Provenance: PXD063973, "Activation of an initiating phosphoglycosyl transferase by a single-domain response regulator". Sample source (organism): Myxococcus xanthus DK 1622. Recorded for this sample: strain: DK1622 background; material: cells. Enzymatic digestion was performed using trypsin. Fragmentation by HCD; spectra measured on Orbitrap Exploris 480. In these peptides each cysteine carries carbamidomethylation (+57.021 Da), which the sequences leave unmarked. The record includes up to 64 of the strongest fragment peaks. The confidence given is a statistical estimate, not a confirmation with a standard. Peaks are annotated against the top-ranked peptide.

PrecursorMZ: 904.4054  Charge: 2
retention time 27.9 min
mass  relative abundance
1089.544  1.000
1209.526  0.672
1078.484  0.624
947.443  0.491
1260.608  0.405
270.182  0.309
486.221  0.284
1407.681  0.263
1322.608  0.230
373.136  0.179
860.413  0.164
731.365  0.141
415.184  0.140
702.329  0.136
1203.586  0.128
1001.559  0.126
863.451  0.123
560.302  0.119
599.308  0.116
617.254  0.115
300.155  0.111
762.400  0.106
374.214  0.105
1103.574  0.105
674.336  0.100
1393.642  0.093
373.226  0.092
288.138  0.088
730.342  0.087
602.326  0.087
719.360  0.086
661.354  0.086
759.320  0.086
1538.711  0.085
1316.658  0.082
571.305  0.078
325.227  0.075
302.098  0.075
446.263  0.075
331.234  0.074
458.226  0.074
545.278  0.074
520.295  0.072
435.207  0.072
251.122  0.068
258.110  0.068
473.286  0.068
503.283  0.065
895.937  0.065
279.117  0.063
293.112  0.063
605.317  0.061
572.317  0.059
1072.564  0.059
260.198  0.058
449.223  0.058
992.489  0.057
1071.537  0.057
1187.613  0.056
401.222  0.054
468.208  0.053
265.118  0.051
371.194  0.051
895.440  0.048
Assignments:
| m/z | ion |
|---|---|
| 374.214 | y3 +QAR |
| 473.286 | y4 +V |
| 602.326 | y5 +E |
| 731.365 | y6 +E |
| 860.413 | y7 +E |
| 947.443 | y8 +S |
| 1078.484 | y9 +M |
| 1209.526 | y10 +M |
| 1322.608 | y11 +L |
| 1393.642 | y12 +A |
| 300.155 | b3 +LDA |
| 415.184 | b4 +D |
| 486.221 | b5 +A |
| 599.308 | b6 +L |
| 730.342 | b7 +M |
| 468.208 | b5-H2O |
| 458.226 | a5 |
| 571.305 | a6 |
| 258.110 | ADA internal |
| 302.098 | DAD internal |
| 371.194 | ADAL internal |
| 373.136 | DADA internal |
Plausible peptides:
#1 LDADALMMSEEEVQAR (prob. 90%)
Formula: C73H122N20O29S2
Error: -9.2 ppm
Share of listed intensity explained: 44%
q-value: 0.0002
Protein match: AsmA family protein (MXAN_0182, Q1DFV8)
Position in protein: 537-552
Protein's organism: Myxococcus xanthus
Precursor neutral mass: 1806.796 Da